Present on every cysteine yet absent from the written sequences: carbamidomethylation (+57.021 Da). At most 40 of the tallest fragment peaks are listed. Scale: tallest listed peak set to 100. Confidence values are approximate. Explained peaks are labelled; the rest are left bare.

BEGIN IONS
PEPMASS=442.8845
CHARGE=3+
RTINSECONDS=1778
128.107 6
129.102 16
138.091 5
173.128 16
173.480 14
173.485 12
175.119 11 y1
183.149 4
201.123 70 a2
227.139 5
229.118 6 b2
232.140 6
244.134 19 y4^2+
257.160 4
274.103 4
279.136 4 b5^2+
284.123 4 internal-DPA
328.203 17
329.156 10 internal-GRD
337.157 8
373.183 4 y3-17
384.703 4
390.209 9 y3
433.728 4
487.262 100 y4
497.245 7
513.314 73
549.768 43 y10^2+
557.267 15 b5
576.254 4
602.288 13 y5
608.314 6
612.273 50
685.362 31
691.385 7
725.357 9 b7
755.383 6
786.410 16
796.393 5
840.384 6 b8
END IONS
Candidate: DLGRDPADPNTR (prob. 99%)
Elemental formula: C53H87N19O21
Monoisotopic mass: 1325.6324 Da
Mass error: -0.5 ppm
Explained intensity: 49%
Backbone bonds with an ion: 6 of 11
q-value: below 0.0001
Neutral mass: 1325.632 Da

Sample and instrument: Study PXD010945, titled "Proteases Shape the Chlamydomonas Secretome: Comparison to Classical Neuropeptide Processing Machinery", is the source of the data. The biological material was derived from Chlamydomonas reinhardtii. Recorded for this sample: material: soluble secretome of mating gametes; extract: SDS-PAGE gel slice, tryptic digest. Digestion enzyme: trypsin. Data were collected with HCD fragmentation on Orbitrap Fusion.